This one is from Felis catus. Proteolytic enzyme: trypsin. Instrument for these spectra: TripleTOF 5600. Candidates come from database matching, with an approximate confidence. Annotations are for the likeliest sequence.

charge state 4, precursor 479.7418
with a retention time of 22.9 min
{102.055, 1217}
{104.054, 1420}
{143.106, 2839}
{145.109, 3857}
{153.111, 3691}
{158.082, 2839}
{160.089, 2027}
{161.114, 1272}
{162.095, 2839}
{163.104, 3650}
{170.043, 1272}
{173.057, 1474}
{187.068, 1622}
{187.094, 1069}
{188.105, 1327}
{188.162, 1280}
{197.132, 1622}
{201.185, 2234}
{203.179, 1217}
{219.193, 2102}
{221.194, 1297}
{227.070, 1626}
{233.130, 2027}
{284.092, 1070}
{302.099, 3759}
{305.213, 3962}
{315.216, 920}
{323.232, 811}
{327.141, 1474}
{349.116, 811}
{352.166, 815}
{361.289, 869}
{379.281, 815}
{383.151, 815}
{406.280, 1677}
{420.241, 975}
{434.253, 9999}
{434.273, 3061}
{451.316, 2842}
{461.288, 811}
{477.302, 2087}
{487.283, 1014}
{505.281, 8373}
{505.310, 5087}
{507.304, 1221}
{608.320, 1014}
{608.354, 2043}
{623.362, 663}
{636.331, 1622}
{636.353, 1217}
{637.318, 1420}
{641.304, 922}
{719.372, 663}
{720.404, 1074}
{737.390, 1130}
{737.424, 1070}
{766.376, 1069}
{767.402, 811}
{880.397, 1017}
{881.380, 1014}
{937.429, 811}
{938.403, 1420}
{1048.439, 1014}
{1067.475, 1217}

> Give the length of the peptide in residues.
The peptide has 12 residues.

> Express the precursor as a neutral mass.
Subtract 1.00728 from the m/z and multiply the result by 4: 1914.938 Da.

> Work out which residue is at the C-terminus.
It is lysine (K).

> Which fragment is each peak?
451.316 y1 | 434.253 b1 | 636.331 b3 | 880.397 b5 | 937.429 b6 | 487.283 b2-H2O | 102.055 Imm-E | 104.054 Imm-M | 305.213 whole tag

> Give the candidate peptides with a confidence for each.
[iTRAQ8plex]-EAMEDGEIDGNK[iTRAQ8plex], probability 99%

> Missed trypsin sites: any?
Zero.

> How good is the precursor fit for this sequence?
m/z calculated: 479.7436. Resulting error: -3.8 ppm.